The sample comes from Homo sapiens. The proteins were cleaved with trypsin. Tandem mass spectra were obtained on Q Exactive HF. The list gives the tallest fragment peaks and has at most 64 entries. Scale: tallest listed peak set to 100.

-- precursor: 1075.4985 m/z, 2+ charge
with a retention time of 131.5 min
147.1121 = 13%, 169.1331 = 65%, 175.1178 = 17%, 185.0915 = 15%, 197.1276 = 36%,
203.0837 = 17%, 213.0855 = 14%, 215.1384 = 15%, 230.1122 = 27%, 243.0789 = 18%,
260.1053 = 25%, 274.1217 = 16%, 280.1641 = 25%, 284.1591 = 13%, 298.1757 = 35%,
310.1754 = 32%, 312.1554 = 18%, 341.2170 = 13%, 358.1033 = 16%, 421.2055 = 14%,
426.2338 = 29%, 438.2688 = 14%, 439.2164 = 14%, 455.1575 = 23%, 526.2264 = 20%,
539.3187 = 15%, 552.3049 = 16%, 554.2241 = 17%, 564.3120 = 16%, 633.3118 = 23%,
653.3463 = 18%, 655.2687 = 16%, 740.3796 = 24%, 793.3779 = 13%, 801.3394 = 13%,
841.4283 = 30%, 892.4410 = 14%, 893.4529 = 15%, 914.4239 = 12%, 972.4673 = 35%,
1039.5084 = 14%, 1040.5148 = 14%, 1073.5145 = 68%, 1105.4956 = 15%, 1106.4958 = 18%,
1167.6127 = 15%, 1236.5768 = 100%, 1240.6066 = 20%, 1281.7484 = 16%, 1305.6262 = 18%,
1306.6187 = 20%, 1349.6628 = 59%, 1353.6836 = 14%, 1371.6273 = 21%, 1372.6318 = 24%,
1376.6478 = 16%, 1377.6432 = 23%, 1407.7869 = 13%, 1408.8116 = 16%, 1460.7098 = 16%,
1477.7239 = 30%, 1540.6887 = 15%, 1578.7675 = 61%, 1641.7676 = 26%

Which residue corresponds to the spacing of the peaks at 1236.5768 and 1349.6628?
Gap of 113.0860 observed, consistent with residue mass 113.0841 for leucine or isoleucine (L/I).

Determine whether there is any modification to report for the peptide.
No modification to report.

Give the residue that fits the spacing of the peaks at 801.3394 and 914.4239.
The peaks are 113.0845 apart, matching leucine or isoleucine (L/I) with residue mass 113.0841.

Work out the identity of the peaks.
147.1121 [y1], 310.1754 [y2], 439.2164 [y3], 552.3049 [y4], 653.3463 [y5], 740.3796 [y6], 841.4283 [y7], 972.4673 [y8], 1073.5145 [y9], 1236.5768 [y10], 1349.6628 [y11], 1477.7239 [y12], 1578.7675 [y13], 801.3394 [b7], 914.4239 [b8], 421.2055 [y3-H2O], 243.0789 [b2-H2O], 358.1033 [b3-H2O], 455.1575 [b4-H2O], 554.2241 [b5-H2O], 655.2687 [b6-H2O], 169.1331 [PV-CO internal], 185.0915 [DP-CO internal], 197.1276 [PV internal], 213.0855 [DP internal], 215.1384 [TL internal], 230.1122 [TQ internal], 280.1641 [PVT-H2O internal], 298.1757 [PVT internal], 312.1554 [DPV internal], 426.2338 [PVTQ internal], 539.3187 [PVTQL internal]

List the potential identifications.
1. EMDPVTQLYTMTSTLEYK: 0.90